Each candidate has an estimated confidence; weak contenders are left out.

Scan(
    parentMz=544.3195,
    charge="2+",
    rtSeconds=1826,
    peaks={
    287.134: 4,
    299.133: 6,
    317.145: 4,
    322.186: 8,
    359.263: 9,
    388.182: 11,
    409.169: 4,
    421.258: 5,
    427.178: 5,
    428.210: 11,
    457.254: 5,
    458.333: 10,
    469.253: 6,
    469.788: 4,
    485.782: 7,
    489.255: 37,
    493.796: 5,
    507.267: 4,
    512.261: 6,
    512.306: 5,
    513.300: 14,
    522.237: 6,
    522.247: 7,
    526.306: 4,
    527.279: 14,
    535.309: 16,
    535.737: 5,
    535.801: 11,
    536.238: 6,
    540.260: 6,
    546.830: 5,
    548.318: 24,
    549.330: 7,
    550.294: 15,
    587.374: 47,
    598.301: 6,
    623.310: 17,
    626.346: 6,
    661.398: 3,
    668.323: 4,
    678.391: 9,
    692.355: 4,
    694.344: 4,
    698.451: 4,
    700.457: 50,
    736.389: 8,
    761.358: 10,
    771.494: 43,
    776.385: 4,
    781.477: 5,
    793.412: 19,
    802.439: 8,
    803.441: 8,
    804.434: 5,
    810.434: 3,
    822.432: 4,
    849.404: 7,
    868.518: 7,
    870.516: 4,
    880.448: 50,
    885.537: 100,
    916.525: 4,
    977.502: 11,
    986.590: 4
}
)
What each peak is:
y3 +VIK: 359.263
y4 +V: 458.333
y5 +E: 587.374
y6 +L: 700.457
y7 +A: 771.494
y8 +N: 885.537
y9 +T: 986.590
y9 2+: 493.796
b3 +TTN: 317.145
b4 +A: 388.182
y8-NH3: 868.518
b3-H2O: 299.133
b8-H2O: 810.434
precursor-H2O 2+: 535.309
precursor-NH3 2+: 535.801
int. TNA: 287.134
int. NALE: 428.210
Best match: TTNALEVVIK
Confidence: firm, 99%
Mods: none
Error: -3.7 ppm
Share of listed intensity explained: 46%
Backbone bonds with an ion: 7 of 9
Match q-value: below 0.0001
Neutral mass: 1086.624 Da
Residues whose order the peaks leave open: V8-K10

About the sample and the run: Organism: Flavobacterium sp. F52. Sample details: material: whole cells; medium: minimal A medium with glucose. Proteolytic enzyme: trypsin. Spectrometer: Orbitrap Fusion.